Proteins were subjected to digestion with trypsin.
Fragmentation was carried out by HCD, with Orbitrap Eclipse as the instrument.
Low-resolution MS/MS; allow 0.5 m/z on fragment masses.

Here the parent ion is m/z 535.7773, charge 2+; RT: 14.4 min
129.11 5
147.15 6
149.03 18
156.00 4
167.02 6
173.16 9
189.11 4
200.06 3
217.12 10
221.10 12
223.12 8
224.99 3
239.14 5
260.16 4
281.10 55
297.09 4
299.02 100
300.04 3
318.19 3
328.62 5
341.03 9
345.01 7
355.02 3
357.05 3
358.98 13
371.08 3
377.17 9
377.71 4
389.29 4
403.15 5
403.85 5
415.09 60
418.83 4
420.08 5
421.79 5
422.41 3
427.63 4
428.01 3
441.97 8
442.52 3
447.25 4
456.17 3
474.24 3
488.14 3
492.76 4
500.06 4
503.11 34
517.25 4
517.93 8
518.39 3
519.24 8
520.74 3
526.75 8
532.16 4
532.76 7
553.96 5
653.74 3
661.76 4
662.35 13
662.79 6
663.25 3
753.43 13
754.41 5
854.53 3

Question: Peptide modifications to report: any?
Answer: No, none to report.

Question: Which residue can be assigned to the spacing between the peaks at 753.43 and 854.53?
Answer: The match is threonine (T): gap 101.10, residue mass 101.05.

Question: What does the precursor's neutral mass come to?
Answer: The neutral mass is 1069.540 Da, from (m/z − 1.00728) × 2.

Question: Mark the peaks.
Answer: y1 147.15, y5 519.24, y7 753.43, y7++ 377.17, y8 854.53, b2 217.12, b3 318.19, b4 415.09, y1-H2O 129.11, a2 189.11, y7 13C 754.41

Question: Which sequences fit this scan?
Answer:
1) SETPHVSVSK 99%

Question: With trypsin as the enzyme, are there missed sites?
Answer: None were missed.

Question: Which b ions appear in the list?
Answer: b2, b3 and b4.